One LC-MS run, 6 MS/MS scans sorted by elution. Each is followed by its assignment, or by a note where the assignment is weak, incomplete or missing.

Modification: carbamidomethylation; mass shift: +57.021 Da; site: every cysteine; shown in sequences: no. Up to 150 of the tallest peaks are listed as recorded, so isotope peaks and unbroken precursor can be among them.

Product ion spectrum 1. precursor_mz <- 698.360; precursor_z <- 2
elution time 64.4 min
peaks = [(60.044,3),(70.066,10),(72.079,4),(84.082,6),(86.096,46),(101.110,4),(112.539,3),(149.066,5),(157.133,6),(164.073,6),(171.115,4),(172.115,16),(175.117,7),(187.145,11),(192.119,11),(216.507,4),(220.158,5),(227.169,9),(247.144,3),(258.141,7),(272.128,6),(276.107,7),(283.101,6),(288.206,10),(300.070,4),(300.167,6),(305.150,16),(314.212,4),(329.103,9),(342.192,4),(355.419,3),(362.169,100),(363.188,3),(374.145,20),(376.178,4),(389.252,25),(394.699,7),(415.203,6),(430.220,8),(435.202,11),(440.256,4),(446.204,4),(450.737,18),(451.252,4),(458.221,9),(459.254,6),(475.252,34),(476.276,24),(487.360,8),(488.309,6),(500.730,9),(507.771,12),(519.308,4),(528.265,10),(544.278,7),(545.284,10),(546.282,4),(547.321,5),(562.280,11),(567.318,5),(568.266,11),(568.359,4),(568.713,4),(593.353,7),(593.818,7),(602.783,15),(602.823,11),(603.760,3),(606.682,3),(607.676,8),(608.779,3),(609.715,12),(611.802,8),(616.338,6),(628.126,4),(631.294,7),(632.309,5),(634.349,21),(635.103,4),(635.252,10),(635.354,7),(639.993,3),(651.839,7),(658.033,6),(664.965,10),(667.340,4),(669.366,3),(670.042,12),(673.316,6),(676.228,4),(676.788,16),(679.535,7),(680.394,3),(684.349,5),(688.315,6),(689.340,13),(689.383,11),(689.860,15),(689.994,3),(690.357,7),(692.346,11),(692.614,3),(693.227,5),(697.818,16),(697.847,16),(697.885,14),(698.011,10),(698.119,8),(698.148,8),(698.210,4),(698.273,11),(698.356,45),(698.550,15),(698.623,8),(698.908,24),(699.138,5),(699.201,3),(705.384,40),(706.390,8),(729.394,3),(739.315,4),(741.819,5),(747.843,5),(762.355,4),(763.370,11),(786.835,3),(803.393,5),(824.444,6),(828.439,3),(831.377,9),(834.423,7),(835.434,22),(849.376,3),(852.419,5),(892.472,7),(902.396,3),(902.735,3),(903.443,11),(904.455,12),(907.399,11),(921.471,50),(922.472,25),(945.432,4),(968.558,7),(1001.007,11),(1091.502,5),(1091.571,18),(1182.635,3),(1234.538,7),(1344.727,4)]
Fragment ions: 175.117 [y(1)]; 288.206 [y(2)]; 389.252 [y(3)]; 476.276 [y(4)]; 547.321 [y(5)]; 634.349 [y(6)]; 705.384 [y(7)]; 834.423 [y(8)]; 921.471 [y(9)]; 1091.571 [y(11)]; 602.823 [y(12)²⁺]; 305.150 [b(2)]; 362.169 [b(3)]; 475.252 [b(4)]; 562.280 [b(5)]; 762.355 [b(7)]; 459.254 [y(4)-NH3]; 616.338 [y(6)-H2O]; 903.443 [y(9)-H2O]; 593.818 [y(12)-H2O²⁺]; 544.278 [b(5)-H2O]; 673.316 [b(6)-H2O]; 831.377 [b(8)-H2O]; 164.073 [a(1)]; 689.340 [prec-H2O²⁺]; 698.356 [prec²⁺]; 258.141 [int GLS]; 60.044 [imm. S]; 86.096 [imm. L/I]; 635.354 [y(6) iso1]; 706.390 [y(7) iso1]; 922.472 [y(9) iso1]
Interpretation: (fo)-YIGLSEASASTIR
Match confidence: 0.90
PTMs: formylation on the N-terminus; Bond coverage: 12 of 12; Measured neutral mass: 1394.705 Da; Order not fixed by the main ion series: none

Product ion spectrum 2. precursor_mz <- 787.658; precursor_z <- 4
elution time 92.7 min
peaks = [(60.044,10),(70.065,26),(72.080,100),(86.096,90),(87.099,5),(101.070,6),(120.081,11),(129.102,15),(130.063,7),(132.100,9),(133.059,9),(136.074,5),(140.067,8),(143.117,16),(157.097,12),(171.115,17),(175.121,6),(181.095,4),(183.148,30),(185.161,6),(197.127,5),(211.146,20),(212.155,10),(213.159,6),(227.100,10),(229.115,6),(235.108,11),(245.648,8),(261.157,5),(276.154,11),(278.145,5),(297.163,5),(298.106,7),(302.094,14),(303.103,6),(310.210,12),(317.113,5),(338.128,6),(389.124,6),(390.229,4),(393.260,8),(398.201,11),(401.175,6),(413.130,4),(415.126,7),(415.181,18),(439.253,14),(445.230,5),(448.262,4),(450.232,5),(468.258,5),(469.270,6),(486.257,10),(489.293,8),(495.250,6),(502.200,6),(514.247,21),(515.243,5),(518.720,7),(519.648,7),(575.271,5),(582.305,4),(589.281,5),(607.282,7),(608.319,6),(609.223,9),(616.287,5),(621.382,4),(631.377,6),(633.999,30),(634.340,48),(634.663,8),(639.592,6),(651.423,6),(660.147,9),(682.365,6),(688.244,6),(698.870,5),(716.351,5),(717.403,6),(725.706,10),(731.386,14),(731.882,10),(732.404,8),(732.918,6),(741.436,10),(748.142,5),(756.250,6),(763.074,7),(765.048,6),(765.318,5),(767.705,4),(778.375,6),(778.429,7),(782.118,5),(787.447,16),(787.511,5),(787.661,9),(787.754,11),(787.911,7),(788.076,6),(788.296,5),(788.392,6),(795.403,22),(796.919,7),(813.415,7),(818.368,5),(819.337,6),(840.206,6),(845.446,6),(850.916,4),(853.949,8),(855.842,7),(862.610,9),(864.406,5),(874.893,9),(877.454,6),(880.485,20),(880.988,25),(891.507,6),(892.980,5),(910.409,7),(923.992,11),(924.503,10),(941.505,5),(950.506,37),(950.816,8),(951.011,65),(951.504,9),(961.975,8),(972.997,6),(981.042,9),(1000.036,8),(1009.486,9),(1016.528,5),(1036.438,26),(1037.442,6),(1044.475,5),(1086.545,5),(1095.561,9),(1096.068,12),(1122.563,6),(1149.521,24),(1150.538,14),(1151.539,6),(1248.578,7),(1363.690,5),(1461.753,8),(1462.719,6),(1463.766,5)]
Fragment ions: 276.154 [y(2)]; 795.403 [y(7)]; 398.201 [y(7)²⁺]; 910.409 [y(8)]; 1009.486 [y(9)]; 1122.563 [y(10)]; 1461.753 [y(13)]; 731.386 [y(13)²⁺]; 845.446 [y(15)²⁺]; 950.506 [y(17)²⁺]; 633.999 [y(17)³⁺]; 1000.036 [y(18)²⁺]; 235.108 [b(2)]; 607.282 [b(5)]; 1036.438 [b(9)]; 1149.521 [b(10)]; 1248.578 [b(11)]; 129.102 [y(1)-H2O]; 486.257 [y(4)-H2O]; 778.375 [y(7)-NH3]; 892.980 [y(16)-H2O²⁺]; 941.505 [y(17)-H2O²⁺]; 589.281 [b(5)-H2O]; 302.094 [int EN(deam)G]; 310.210 [int LVP]; 415.181 [int EN(deam)GL]; 439.253 [int PIVE]; 70.065 [imm. P]; 72.080 [imm. V]; 86.096 [imm. L/I]; 101.070 [imm. Q]; 136.074 [imm. Y]; 87.099 [imm. L/I iso1]; 634.340 [y(17)³⁺ iso1]; 731.882 [y(13)²⁺ iso1]; 951.011 [y(17)²⁺ iso1]; 951.504 [y(17)²⁺ iso2]; 1037.442 [b(9) iso1]
Interpretation: YAVICQEN(deam)GLVPIVEPEILVDGPHDIEK
Match confidence: 0.65
Not ruled out: YAVICQ(deam)ENGLVPIVEPEILVDGPHDIEK (prob. 0.20); anything else (prob. 0.15)
The site of the modification is ambiguous.
Measured neutral mass: 3146.603 Da

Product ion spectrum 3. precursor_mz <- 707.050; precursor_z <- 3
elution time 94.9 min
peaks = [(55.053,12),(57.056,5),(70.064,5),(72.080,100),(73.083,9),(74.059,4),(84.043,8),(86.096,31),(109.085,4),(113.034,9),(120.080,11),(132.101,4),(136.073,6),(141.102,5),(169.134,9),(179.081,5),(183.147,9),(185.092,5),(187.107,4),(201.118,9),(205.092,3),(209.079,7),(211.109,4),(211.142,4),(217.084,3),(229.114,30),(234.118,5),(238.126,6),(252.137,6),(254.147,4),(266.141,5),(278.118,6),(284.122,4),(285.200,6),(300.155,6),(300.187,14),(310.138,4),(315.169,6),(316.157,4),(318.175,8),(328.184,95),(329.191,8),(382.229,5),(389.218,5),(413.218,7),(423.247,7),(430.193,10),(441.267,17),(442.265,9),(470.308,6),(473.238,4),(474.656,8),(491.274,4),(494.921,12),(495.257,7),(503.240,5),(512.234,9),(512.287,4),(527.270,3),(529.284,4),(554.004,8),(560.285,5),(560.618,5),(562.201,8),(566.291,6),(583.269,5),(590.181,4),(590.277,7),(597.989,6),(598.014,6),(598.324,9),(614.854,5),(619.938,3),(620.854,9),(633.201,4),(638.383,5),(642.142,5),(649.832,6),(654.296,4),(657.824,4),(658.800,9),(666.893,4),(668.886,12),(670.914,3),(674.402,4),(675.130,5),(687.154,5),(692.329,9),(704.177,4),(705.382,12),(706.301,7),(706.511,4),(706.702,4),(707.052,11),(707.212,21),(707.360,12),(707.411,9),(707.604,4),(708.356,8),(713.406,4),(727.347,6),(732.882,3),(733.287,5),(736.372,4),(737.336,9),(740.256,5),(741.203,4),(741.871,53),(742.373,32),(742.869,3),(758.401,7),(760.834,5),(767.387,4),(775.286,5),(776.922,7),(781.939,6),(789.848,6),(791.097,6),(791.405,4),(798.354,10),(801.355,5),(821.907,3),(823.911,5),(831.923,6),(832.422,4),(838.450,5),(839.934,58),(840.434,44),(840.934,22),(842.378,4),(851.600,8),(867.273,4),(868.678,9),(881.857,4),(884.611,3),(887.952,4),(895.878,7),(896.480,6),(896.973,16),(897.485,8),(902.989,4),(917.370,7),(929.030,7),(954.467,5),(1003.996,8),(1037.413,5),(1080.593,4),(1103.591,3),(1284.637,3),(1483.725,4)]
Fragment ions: 74.059 [y(1)²⁺]; 318.175 [y(3)]; 389.218 [y(4)]; 727.347 [y(8)]; 954.467 [y(10)]; 527.270 [y(11)²⁺]; 657.824 [y(13)²⁺]; 741.871 [y(15)²⁺]; 791.405 [y(16)²⁺]; 839.934 [y(17)²⁺]; 896.480 [y(18)²⁺]; 597.989 [y(18)³⁺]; 229.114 [b(2)]; 328.184 [b(3)]; 441.267 [b(4)]; 887.952 [y(18)-NH3²⁺]; 211.109 [b(2)-H2O]; 300.187 [a(3)]; 183.147 [int LP-CO]; 211.142 [int LP]; 512.287 [int PVPAF]; 70.064 [imm. P]; 72.080 [imm. V]; 86.096 [imm. L/I]; 120.080 [imm. F]; 73.083 [imm. V iso1]; 598.324 [y(18)³⁺ iso1]; 742.373 [y(15)²⁺ iso1]; 742.869 [y(15)²⁺ iso2]; 840.434 [y(17)²⁺ iso1]; 840.934 [y(17)²⁺ iso2]
Interpretation: (fo)-SLVLPVPAFNVINGGSHAGNK
Match confidence: 0.25
Not ruled out: S(fo)LVLPVPAFNVINGGSHAGNK (prob. 0.10); anything else (prob. 0.65)
The site of the modification is ambiguous.
Measured neutral mass: 2118.128 Da

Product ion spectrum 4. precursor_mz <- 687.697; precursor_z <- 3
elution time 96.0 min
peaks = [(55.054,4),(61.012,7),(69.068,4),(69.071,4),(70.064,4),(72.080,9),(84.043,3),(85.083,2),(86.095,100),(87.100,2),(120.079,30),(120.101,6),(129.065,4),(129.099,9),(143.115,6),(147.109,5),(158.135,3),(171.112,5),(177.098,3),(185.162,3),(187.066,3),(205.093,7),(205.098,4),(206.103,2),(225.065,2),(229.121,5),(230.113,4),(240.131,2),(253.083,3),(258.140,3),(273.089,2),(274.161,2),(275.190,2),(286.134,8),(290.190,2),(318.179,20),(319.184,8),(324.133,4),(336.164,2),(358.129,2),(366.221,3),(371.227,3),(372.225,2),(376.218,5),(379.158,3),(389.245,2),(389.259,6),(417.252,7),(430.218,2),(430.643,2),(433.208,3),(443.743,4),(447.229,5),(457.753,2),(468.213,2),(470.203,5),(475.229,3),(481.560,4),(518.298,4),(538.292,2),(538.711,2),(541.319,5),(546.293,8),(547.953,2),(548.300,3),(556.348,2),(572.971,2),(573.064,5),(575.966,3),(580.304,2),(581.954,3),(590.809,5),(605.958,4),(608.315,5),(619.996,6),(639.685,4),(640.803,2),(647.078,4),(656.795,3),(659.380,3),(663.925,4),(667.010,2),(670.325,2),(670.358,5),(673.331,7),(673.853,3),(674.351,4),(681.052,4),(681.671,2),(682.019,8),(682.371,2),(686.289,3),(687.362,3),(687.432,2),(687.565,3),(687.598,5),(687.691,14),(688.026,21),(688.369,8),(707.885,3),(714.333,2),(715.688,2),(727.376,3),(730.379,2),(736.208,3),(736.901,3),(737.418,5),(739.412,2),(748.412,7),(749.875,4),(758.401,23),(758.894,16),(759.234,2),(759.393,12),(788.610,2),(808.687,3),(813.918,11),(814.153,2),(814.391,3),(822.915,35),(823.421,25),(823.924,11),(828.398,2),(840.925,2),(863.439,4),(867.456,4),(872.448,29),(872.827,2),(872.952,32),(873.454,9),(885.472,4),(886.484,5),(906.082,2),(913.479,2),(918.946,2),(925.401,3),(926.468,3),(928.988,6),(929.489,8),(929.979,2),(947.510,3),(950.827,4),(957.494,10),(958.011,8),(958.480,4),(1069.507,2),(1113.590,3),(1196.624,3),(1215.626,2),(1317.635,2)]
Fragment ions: 376.218 [y(3)]; 548.300 [y(5)]; 748.412 [y(7)]; 885.472 [y(8)]; 1113.590 [y(10)]; 673.331 [y(12)²⁺]; 758.401 [y(14)²⁺]; 822.915 [y(15)²⁺]; 872.448 [y(16)²⁺]; 928.988 [y(17)²⁺]; 957.494 [y(18)²⁺]; 205.098 [b(2)]; 318.179 [b(3)]; 417.252 [b(4)]; 546.293 [b(5)]; 258.140 [y(2)-NH3]; 867.456 [y(8)-H2O]; 1196.624 [y(11)-H2O]; 749.875 [y(14)-NH3²⁺]; 813.918 [y(15)-H2O²⁺]; 814.391 [y(15)-NH3²⁺]; 863.439 [y(16)-H2O²⁺]; 290.190 [a(3)]; 518.298 [a(5)]; 682.019 [prec-NH3³⁺]; 687.691 [prec³⁺]; 171.112 [int GI]; 230.113 [int TQ]; 72.080 [imm. V]; 84.043 [imm. E-H2O]; 86.095 [imm. L/I]; 120.079 [imm. F]; 87.100 [imm. L/I iso1]; 319.184 [b(3) iso1]; 688.026 [prec³⁺ iso1]; 823.421 [y(15)²⁺ iso1]; 823.924 [y(15)²⁺ iso2]; 872.952 [y(16)²⁺ iso1]; 873.454 [y(16)²⁺ iso2]; 929.489 [y(17)²⁺ iso1]
Interpretation: FGIVEGLMTT(fo)VHSITATQK
Match confidence: 0.75
Not ruled out: FGIVEGLMT(fo)TVHSITATQK (prob. 0.10)
The site of the modification is ambiguous.
Measured neutral mass: 2060.069 Da

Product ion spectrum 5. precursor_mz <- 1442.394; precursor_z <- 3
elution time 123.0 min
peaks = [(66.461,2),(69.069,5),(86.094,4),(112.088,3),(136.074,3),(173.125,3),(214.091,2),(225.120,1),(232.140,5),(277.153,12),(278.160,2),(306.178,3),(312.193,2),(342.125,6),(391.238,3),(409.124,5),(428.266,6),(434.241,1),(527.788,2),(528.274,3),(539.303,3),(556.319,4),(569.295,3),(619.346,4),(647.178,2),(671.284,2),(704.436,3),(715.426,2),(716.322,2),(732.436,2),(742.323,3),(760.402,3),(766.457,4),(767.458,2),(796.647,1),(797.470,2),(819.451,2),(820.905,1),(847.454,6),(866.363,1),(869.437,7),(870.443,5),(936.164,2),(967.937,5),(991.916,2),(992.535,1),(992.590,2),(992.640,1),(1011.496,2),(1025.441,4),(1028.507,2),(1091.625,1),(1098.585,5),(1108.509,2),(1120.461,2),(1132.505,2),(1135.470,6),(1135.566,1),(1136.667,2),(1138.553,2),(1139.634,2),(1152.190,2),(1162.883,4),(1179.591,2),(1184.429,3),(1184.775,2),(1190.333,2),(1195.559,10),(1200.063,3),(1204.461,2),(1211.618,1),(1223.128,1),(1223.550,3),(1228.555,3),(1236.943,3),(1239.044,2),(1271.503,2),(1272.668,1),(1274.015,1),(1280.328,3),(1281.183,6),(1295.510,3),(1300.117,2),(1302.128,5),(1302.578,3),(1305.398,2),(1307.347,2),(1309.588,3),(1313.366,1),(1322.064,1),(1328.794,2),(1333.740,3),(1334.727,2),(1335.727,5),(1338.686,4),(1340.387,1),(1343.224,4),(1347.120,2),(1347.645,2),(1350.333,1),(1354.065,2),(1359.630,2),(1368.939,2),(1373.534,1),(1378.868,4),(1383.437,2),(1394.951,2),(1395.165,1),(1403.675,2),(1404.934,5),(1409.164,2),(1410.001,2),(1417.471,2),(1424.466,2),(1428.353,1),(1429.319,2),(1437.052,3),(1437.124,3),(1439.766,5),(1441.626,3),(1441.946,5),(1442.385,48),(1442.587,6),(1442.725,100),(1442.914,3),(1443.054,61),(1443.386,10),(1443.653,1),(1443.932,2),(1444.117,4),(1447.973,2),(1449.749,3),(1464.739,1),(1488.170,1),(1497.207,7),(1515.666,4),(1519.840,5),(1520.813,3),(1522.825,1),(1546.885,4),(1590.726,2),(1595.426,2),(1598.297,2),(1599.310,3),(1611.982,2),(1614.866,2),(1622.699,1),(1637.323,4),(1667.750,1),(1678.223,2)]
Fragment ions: 232.140 [y(2)]; 428.266 [y(4)]; 556.319 [y(5)]; 766.457 [y(7)]; 992.640 [y(9)]; 1333.740 [y(12)]; 1519.840 [y(13)]; 1281.183 [y(22)²⁺]; 1338.686 [y(23)²⁺]; 1598.297 [y(27)²⁺]; 1350.333 [y(35)³⁺]; 277.153 [b(2)]; 619.346 [b(5)]; 732.436 [b(6)]; 847.454 [b(7)]; 1195.559 [b(20)²⁺]; 1347.120 [b(23)²⁺]; 1403.675 [b(24)²⁺]; 539.303 [y(5)-NH3]; 1272.668 [y(22)-NH3²⁺]; 1395.165 [b(24)-NH3²⁺]; 1488.170 [b(25)-NH3²⁺]; 704.436 [a(6)]; 1442.385 [prec³⁺]; 86.094 [imm. L/I]; 112.088 [imm. R-NH3]; 136.074 [imm. Y]; 767.458 [y(7) iso1]; 1442.725 [prec³⁺ iso1]; 1443.054 [prec³⁺ iso2]; 1443.386 [prec³⁺ iso3]
Interpretation: LYIQTLDPADEDKFDFDILDTTTIWPEDLIPLQPVGR with a sodium ion in place of a proton (+21.982 Da); the site is not settled
Match confidence: 0.40
Not ruled out: anything else (prob. 0.60)
Measured neutral mass: 4324.160 Da

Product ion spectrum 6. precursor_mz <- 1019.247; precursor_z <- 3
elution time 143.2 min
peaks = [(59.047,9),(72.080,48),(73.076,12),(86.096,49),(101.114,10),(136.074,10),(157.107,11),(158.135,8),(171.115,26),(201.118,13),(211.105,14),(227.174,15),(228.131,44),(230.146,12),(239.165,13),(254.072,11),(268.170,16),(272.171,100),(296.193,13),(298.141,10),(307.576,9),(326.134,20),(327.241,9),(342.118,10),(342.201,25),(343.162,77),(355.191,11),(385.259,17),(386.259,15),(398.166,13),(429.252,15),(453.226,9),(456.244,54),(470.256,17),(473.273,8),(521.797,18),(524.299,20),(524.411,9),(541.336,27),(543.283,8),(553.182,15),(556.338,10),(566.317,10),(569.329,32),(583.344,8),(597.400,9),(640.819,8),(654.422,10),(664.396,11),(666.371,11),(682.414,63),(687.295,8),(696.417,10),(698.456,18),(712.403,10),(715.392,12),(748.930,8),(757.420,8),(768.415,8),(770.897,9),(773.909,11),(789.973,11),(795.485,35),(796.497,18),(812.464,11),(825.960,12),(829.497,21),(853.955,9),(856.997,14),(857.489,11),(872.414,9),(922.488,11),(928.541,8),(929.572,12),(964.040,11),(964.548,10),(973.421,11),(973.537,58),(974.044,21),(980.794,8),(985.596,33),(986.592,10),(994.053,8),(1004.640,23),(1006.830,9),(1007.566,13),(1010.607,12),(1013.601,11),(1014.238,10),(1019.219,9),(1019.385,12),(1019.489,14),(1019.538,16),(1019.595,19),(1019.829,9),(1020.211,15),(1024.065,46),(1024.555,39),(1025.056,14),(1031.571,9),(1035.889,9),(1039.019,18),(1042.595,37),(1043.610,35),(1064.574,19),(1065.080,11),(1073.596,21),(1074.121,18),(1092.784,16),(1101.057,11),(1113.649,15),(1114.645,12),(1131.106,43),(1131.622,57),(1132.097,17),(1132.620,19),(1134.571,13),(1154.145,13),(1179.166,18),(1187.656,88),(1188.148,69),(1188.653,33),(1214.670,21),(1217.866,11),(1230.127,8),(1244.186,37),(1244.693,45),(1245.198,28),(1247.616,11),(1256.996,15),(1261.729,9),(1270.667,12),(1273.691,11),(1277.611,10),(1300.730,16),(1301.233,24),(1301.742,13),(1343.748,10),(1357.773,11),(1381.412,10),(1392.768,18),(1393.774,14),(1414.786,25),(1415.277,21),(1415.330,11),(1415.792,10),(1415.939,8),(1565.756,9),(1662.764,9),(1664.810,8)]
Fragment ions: nothing assigned
Interpretation: unidentified
Measured neutral mass: 3054.719 Da

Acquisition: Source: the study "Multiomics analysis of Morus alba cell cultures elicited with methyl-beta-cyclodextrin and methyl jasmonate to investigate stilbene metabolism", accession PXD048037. The sample originates from Morus alba. The sample: material: suspension culture cells; extract: total protein, phenol extraction, tryptic digest; time: 24 h. Peptides were produced with trypsin as the protease. Instrument: 6550 iFunnel Q-TOF LC/MS, CID.